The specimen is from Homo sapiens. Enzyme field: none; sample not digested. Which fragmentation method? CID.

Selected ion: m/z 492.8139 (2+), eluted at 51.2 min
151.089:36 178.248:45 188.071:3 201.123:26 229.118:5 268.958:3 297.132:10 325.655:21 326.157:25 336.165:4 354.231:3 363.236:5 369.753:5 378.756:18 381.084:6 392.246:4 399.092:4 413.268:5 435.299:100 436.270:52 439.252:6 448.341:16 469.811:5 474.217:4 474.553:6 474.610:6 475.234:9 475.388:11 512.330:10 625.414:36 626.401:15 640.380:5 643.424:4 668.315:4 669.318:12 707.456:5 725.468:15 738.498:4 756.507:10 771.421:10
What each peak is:
| m/z | ion |
|---|---|
| 643.424 | y_6 |
| 756.507 | y_7 +L |
| 378.756 | y_7(2+) |
| 435.299 | y_8(2+) +L |
| 229.118 | b_2 +DL |
| 626.401 | b_5 +LRK |
| 725.468 | b_6 +V |
| 363.236 | b_6(2+) |
| 707.456 | b_6-18 |
| 354.231 | b_6-18(2+) |
| 201.123 | a_2 |
Candidates, best first:
* DLLRKVGAL 99%
Modified residues: none
Formula: C44H81N13O12
Theoretical neutral mass: 983.6128 Da
Precursor mass error: +0.5 ppm
Intensity explained: 36%
Bond coverage: 5 of 8
Precursor neutral mass: 983.613 Da
Order not shown by the fragments: R4-K5, G7-L9